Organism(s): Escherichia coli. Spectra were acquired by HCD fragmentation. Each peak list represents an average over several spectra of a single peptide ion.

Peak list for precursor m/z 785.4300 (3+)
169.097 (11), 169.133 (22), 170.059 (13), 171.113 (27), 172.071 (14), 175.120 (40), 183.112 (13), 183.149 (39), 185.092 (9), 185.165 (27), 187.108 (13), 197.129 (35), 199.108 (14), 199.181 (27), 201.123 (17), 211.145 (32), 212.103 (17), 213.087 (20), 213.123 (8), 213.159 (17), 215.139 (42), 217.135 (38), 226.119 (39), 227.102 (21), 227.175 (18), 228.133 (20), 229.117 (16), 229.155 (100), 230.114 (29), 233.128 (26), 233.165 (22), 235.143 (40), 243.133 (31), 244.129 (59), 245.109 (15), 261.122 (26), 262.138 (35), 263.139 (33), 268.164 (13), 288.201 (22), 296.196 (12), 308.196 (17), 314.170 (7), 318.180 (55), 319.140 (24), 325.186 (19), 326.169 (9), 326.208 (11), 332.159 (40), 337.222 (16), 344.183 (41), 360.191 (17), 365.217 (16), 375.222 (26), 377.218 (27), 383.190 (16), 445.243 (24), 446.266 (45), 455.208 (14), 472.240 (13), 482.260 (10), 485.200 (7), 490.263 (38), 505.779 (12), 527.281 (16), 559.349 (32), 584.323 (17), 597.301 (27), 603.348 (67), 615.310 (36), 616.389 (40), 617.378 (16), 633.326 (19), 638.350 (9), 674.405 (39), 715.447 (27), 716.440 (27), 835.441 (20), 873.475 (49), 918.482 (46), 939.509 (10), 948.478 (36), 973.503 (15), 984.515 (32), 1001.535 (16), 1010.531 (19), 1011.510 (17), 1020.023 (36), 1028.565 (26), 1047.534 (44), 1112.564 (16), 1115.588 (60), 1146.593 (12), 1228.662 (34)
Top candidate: PYALSTPPLSVINQWQLALDK (prob. 99%)
PTMs: none; Molecular formula: C110H172N26O31; Theoretical neutral mass: 2353.2682 Da
Explained peaks:
262.14 → y2
375.22 → y3
559.35 → y5
873.48 → y7
1001.54 → y8
1115.59 → y9
1228.66 → y10
261.12 → b2
332.16 → b3
445.24 → b4
633.33 → b6
244.13 → y2-H2O
245.11 → y2-NH3
984.52 → y8-NH3
615.31 → b6-H2O
233.13 → a2
308.20 → internal PPL
383.19 → internal STPP